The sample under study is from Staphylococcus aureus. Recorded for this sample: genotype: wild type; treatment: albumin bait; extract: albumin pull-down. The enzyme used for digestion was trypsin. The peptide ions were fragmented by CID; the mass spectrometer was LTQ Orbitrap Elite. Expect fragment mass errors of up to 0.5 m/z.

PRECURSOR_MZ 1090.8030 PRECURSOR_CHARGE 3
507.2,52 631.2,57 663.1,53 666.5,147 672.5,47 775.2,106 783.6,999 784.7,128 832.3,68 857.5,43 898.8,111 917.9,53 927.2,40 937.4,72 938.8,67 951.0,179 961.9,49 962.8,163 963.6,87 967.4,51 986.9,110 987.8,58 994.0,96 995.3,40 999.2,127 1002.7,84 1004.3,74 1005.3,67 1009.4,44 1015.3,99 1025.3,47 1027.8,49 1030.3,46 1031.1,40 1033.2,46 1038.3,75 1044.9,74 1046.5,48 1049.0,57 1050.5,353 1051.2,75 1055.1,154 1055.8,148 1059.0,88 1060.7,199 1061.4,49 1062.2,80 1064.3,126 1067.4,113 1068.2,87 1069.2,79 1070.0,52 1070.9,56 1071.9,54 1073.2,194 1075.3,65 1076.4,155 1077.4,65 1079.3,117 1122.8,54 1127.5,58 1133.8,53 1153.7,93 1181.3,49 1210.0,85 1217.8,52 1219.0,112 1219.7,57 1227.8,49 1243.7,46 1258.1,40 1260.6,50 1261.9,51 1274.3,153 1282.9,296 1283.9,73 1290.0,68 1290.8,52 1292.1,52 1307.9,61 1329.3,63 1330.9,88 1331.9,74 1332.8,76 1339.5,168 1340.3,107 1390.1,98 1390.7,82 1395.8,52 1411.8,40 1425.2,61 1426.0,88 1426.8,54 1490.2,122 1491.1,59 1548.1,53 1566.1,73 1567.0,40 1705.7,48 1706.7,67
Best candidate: EYEATLEEC(+57.02)C(+47.98)AKDDPHAC(+57.02)YSTVFDKLK
Match confidence: very likely
Chemical formula: C138H208N34O52S3; Error: +1.0 ppm; Protein match: Albumin (ALB, P02769); Position in protein: 375-401; Organism: Bos taurus; Order taken from the database: E1-E3, C9-A11, P15-H16, C18-K27
Peak assignments: 666.5 = y11^2+ | 783.6 = y13^2+ | 898.8 = y15^2+ | 962.8 = y16^2+ | 1153.7 = y19^2+ | 1260.6 = y10 | 1282.9 = y21^2+ | 1339.5 = y22^2+ | 1390.1 = y23^2+ | 1425.2 = y24^2+ | 1705.7 = b14